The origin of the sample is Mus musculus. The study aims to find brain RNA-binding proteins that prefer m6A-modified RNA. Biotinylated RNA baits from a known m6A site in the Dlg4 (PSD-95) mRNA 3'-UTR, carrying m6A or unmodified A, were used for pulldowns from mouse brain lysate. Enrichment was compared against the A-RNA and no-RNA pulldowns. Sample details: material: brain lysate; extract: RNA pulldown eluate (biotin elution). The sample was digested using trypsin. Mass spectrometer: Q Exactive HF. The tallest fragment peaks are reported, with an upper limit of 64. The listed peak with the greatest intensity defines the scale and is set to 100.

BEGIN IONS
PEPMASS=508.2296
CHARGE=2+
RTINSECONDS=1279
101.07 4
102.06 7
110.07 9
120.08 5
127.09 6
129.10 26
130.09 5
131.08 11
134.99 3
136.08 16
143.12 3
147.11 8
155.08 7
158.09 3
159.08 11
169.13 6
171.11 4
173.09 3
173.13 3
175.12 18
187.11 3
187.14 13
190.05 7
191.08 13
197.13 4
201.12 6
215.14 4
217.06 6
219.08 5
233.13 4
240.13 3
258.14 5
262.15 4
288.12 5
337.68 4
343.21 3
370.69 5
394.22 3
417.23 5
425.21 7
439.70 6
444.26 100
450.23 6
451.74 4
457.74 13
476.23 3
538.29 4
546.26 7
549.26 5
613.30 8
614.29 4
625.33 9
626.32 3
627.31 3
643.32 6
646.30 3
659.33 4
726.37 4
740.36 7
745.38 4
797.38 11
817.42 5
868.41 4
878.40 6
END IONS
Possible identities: {"M[Oxidation]AGDSLYSR": 0.99}
PTMs: oxidation on M1
Chemical formula: C41H66N12O16S
Explained intensity: 23%
Bonds covered: 8 of 8
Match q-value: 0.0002
Protein match: Actin-binding LIM protein 2 (Ablim2, Q8BL65)
Species: Mus musculus
Observed mass: 1014.445 Da
Residues the ladder does not order: none
Peak annotations:
y1 175.12
y2 262.15
y3 425.21
y4 538.29
y5 625.33
y6 740.36
y6 2+ 370.69
y7 797.38
y8 868.41
b2 219.08
y1-NH3 158.09
b2-CH4SO 155.08
a2 191.08
prec-CH4SO 2+ 476.23
immonium Y 136.08